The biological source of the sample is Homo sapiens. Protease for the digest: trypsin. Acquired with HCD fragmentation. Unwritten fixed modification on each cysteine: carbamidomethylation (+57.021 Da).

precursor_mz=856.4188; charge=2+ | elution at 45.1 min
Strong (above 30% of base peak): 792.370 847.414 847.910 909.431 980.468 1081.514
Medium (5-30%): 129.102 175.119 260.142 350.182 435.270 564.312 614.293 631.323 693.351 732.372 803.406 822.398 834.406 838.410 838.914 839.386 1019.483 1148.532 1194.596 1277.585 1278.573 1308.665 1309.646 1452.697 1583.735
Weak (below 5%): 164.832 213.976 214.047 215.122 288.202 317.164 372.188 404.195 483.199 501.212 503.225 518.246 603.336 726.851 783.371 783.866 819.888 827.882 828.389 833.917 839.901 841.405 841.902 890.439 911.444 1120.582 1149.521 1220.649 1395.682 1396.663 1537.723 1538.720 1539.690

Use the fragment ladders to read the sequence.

The precursor m/z of 856.4188 at charge 2+ translates to a neutral mass of 1710.823 Da.

The y-ion series, read from the C-terminus, with a start of 19.018 (water plus a proton):
y1 175.119: +156.101 = R
y2 288.202: +113.083 = L/I
y3 435.270: +147.068 = F
y4 564.312: +129.042 = E
y5 693.351: +129.039 = E
y6 822.398: +129.047 = E
y7 909.431: +87.033 = S
y8 980.468: +71.037 = A
y9 1081.514: +101.046 = T
y10 1194.596: +113.082 = L/I
y12 1395.682: +201.086 = perhaps N + S (order unknown)
y13 1452.697: +57.015 = G
y14 1583.735: +131.038 = M
Step from the final y ion to the whole peptide (MH+): 128.10 = K

With a proton (1.007) as the starting point, the b ladder from the N-terminus reads:
b2 260.142: +259.135 = perhaps K + M (order unknown)
b3 317.164: +57.022 = G
b4 404.195: +87.031 = S
b6 631.323: +227.128 = perhaps A + R, or L/I + N, or Q + V (order unknown)
b7 732.372: +101.049 = T
b8 803.406: +71.034 = A
b9 890.439: +87.033 = S
b10 1019.483: +129.044 = E
b11 1148.532: +129.049 = E
b(n) 1537.723: +389.191 = residues left unassigned
MH+ minus water minus the last b ion: 156.10 = R

Between the cleavages of b 404.195 and y 1194.596, by the precursor mass: 114.05 = N

The match is KMGSNLTASEEEFLR (calculated mass 1710.825 Da). The masses do not tell L from I, so that choice is not read from the ladders.

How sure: near certain
Explained peaks: 175.119 is y1 | 260.142 is b2 | 288.202 is y2 | 317.164 is b3 | 372.188 is internal-GSNL | 404.195 is b4 | 435.270 is y3 | 501.212 is b5-NH3 | 564.312 is y4 | 614.293 is b6-NH3 | 631.323 is b6 | 693.351 is y5 | 726.851 is y13++ | 732.372 is b7 | 783.371 is y14-H2O++ | 783.866 is y14-NH3++ | 792.370 is y14++ | 803.406 is b8 | 822.398 is y6 | 847.414 is p-H2O++ | 847.910 is p-NH3++ | 890.439 is b9 | 909.431 is y7 | 980.468 is y8 | 1019.483 is b10 | 1081.514 is y9 | 1148.532 is b11 | 1194.596 is y10 | 1395.682 is y12 | 1452.697 is y13 | 1537.723 is b14 | 1538.720 is b14 13C | 1583.735 is y14